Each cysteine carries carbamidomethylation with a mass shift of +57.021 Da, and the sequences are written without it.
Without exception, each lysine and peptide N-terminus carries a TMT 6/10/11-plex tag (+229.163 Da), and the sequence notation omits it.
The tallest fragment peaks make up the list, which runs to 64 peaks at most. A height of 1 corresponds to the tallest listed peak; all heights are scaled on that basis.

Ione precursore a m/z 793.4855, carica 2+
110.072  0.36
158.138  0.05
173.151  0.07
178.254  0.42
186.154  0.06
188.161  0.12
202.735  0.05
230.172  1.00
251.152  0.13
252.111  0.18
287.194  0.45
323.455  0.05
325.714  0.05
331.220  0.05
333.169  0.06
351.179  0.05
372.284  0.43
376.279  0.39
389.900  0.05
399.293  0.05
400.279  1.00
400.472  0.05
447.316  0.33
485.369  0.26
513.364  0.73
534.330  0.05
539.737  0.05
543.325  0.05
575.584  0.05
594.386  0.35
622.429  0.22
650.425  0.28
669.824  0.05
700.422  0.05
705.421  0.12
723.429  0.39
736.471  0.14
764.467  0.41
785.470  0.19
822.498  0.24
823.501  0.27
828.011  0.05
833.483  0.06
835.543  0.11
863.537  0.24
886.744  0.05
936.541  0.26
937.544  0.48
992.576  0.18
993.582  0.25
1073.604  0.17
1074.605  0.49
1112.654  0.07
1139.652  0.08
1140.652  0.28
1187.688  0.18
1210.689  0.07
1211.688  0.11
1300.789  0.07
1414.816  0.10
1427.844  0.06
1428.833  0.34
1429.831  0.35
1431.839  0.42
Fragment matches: 376.28 (y1), 447.32 (y2), 594.39 (y3), 723.43 (y4), 822.50 (y5), 936.54 (y6), 1073.60 (y7), 287.19 (b1), 400.28 (b2), 513.36 (b3), 650.43 (b4), 764.47 (b5), 863.54 (b6), 992.58 (b7), 1139.65 (b8), 1210.69 (b9), 705.42 (y4-H2O), 372.28 (a2), 485.37 (a3), 622.43 (a4), 736.47 (a5), 835.54 (a6), 251.15 (LH internal), 252.11 (HN internal), 351.18 (HNV internal), 110.07 (H immonium), 230.17 (cleaved tag)
Top candidate: GLLHNVEFAK [99%]
Modified residues: only the fixed ones | Calculated mass: 1584.9394 Da | Intensity explained: 62% | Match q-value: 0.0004 | Protein: ATP synthase subunit a (atpB, B8FZ40) | Residues: 101-110 | Order taken from the database: none

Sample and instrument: Organism(s): Desulfitobacterium hafniense DCB-2. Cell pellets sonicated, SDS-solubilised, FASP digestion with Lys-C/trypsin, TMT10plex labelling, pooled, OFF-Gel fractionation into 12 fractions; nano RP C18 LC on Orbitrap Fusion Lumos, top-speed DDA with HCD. Conditions of this sample: strain: DCB-2; material: cells; extract: OFF-Gel peptide fraction; fraction: 09. Enzyme used for proteolysis: trypsin. How were the spectra acquired? On Orbitrap Fusion Lumos, using HCD.